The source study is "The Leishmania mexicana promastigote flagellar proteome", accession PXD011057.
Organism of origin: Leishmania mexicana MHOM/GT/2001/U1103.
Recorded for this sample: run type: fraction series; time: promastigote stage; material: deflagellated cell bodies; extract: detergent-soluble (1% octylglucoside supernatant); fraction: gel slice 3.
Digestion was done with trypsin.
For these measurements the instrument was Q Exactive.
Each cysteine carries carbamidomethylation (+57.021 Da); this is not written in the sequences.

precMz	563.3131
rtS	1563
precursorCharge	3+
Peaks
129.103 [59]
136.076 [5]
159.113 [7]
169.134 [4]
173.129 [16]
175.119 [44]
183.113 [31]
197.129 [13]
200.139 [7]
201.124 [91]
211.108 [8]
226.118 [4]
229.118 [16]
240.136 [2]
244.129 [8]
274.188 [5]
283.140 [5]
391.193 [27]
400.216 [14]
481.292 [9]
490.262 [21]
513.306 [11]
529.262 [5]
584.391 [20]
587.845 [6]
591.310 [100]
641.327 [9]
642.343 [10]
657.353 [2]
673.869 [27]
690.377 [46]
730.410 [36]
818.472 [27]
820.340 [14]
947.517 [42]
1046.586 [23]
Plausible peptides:
1. EVLGDKVEKVTVSER, very high
Mods: none; Elemental formula: C72H126N20O26; Calculated monoisotopic mass: 1686.9152 Da; Precursor error: +1.3 ppm; Explained intensity: 70%; Bond coverage: 11 of 14; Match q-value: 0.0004; Protein's organism: Leishmania mexicana; Residues the ladder does not order: E1-V2, G4-D5, S13-E14
Assignments:
* 175.119 = y1
* 201.124 = a2
* 211.108 = b2-H2O
* 229.118 = b2
* 244.129 = DK internal
* 391.193 = y3
* 400.216 = GDKV internal
* 490.262 = y4
* 587.845 = y10++
* 591.310 = y5
* 642.343 = b6
* 673.869 = y12++
* 690.377 = y6
* 730.410 = y13++
* 818.472 = y7
* 947.517 = y8
* 1046.586 = y9